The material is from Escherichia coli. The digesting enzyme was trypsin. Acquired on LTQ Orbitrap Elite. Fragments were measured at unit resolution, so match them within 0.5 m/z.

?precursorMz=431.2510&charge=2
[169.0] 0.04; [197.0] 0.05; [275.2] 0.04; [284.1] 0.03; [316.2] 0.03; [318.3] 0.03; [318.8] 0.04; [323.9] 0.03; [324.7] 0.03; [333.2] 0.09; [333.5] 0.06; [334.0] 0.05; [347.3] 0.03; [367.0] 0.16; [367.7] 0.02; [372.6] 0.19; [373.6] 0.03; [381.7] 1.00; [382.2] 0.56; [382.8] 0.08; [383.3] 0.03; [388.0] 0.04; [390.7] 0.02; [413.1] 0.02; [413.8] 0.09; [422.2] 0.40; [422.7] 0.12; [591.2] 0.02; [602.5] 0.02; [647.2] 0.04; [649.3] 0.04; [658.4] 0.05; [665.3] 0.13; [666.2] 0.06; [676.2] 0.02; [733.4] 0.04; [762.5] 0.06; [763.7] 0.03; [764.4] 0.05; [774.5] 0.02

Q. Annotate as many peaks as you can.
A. {"275.2": "y3", "665.3": "y6", "333.2": "y6++", "762.5": "y7", "381.7": "y7++", "197.0": "b2", "284.1": "b3", "658.4": "b6", "372.6": "y7-H2O++", "422.2": "prec-H2O++", "666.2": "y6 13C"}

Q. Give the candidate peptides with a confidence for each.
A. VPSFRAGK
Posterior probability: 0.99

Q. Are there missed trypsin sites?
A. missed=1; after R5.

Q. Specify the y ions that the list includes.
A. y3, y6 and y7.

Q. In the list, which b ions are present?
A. b2, b3 and b6.

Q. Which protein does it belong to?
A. DNA-binding protein HU-beta (hupB, P0ACF6), residues 76 to 83.